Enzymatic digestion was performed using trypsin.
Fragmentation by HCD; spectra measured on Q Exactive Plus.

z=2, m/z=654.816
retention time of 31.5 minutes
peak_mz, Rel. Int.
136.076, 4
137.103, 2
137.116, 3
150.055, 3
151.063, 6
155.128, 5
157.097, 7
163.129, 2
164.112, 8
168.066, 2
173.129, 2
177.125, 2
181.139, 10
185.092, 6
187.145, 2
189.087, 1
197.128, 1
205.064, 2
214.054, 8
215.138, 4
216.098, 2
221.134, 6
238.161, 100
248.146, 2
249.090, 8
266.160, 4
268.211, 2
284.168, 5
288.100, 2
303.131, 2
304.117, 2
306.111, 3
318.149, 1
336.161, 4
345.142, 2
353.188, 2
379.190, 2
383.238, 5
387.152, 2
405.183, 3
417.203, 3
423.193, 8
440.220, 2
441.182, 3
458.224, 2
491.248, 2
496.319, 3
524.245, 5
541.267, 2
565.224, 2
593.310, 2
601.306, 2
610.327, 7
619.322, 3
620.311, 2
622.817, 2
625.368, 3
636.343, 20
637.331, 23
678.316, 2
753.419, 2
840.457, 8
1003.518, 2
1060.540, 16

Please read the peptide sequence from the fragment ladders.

Precursor m/z 654.816, charge 2+, neutral mass 1307.617 Da.

Starting from water plus a proton (19.018), the y series reads from the C-terminus:
y1 155.128: +136.110 = K(+8.01)
y2 284.168: +129.040 = E
y3 383.238: +99.070 = V
y4 496.319: +113.081 = L/I
y5 625.368: +129.049 = E
y6 753.419: +128.051 = Q
y7 840.457: +87.038 = S
y8 1003.518: +163.061 = Y
y9 1060.540: +57.022 = G
Difference between MH+ and the last y ion: 248.08 = a gap that could be M(+15.99) + T

The b series is read from the N-terminus and starts from a proton (1.007):
b2 249.090: +248.083 = a gap that could be M(+15.99) + T
b3 306.111: +57.021 = G

Partial sequence: [248.083]GYSQELVEK[Label:13C(6)15N(2)]. L is written for L/I.

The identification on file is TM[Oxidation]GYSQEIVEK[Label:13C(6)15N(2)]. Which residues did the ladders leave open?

The gap of 248.083 is TM[Oxidation], calculated 248.083.
Calculated mass 1307.616 Da; observed 1307.617 Da.

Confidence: 0.99
Ion assignments: Y immonium at 136.076, y1-H2O at 137.116, y1 at 155.128, b2-CH4SO at 185.092, b2 at 249.090, y2-H2O at 266.160, y2 at 284.168, b3-H2O at 288.100, b3 at 306.111, y3 at 383.238, y4 at 496.319, parent-CH4SO++ at 622.817, y5 at 625.368, y6 at 753.419, y7 at 840.457, y8 at 1003.518, y9 at 1060.540